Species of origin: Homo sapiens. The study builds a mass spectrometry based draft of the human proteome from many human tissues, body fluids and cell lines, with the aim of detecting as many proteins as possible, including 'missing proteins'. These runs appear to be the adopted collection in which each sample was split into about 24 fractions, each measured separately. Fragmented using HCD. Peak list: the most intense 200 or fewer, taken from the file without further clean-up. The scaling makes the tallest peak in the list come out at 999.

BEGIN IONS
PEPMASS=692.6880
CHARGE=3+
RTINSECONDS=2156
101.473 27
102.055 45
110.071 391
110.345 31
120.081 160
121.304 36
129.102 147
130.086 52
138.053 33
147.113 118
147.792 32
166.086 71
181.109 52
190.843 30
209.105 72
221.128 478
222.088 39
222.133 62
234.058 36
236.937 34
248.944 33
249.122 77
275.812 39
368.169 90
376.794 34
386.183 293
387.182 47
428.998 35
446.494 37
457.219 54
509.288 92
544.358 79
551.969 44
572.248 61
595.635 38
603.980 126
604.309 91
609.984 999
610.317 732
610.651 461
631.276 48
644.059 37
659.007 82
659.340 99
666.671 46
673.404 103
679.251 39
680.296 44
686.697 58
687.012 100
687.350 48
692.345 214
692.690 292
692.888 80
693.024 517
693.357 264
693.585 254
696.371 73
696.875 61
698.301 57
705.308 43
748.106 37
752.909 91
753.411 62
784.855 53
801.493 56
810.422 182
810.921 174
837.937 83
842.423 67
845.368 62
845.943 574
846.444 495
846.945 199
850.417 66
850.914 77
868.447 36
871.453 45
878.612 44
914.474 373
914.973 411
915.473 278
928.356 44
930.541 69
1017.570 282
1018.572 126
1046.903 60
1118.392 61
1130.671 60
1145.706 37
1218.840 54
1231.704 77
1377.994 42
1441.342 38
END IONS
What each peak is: 147.11 y1 +K, 544.36 y4 +RQI, 673.40 y5 +E, 801.49 y6 +K, 930.54 y7 +E, 1017.57 y8 +S, 509.29 y8^2+, 1231.70 y10 +TL, 696.37 y11^2+ +C[+57.0215], 752.91 y12^2+ +I, 810.42 y13^2+ +D, 845.94 y14^2+ +A, 914.47 y15^2+ +H, 609.98 y15^3+, 659.01 y16^3+ +F, 249.12 b2 +TF, 386.18 b3 +H, 457.22 b4 +A, 572.25 b5 +D, 845.37 b7 +IC[+57.0215], 129.10 y1-H2O, 130.09 y1-NH3, 368.17 b3-H2O, 221.13 a2, 686.70 precursor-H2O^3+, 687.01 precursor-NH3^3+, 692.69 precursor^3+, 181.11 internal-HA-CO, 209.11 internal-HA, 102.06 imm. E, 110.07 imm. H, 120.08 imm. F, 222.13 a2 iso1, 610.32 y15^3+ iso1, 610.65 y15^3+ iso2, 659.34 y16^3+ iso1, 687.35 precursor-NH3^3+ iso1, 693.02 precursor^3+ iso1, 693.36 precursor^3+ iso2, 696.88 y11^2+ iso1, 753.41 y12^2+ iso1, 810.92 y13^2+ iso1, 846.44 y14^2+ iso1, 846.95 y14^2+ iso2, 914.97 y15^2+ iso1, 915.47 y15^2+ iso2, 1018.57 y8 iso1
First choice: TFHADIC[+57.0215]TLSEKERQIK (confidence 0.99)
Molecular formula: C89H146N26O29S
Error: -2.3 ppm
Intensity explained: 79%
From protein: Albumin (ALB, P02768)
Neutral mass: 2075.042 Da